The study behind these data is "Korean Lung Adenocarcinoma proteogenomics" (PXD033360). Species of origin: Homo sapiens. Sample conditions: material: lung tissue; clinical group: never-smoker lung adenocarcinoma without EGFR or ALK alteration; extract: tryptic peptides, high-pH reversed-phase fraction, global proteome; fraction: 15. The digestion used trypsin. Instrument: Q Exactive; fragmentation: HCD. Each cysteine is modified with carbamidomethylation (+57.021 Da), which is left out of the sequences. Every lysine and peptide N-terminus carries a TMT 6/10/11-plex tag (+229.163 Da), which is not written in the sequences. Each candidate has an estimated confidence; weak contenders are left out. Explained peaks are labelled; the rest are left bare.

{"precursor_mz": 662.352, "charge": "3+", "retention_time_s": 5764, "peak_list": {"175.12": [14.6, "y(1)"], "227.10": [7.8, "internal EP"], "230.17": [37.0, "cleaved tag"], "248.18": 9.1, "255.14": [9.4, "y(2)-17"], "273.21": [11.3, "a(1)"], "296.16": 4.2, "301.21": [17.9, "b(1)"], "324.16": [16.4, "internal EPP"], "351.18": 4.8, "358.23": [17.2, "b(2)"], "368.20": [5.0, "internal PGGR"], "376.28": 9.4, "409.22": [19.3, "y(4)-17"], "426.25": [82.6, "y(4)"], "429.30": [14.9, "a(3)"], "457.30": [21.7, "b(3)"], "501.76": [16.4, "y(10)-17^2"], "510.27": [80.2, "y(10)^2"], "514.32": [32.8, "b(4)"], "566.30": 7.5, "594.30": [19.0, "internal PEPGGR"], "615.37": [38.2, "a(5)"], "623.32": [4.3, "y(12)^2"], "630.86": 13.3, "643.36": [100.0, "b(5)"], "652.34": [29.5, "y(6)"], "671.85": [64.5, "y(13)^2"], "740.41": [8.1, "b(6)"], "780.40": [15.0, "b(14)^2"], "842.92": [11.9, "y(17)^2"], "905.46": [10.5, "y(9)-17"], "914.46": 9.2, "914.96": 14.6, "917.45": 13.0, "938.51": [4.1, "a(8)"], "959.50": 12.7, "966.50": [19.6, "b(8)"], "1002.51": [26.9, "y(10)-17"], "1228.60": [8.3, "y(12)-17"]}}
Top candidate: AGVGEPPEPGGRPEPGPR [confident, 99%]
PTMs: only the fixed ones | Explained intensity: 89% | Bonds covered: 10 of 17 | Protein's organism: Homo sapiens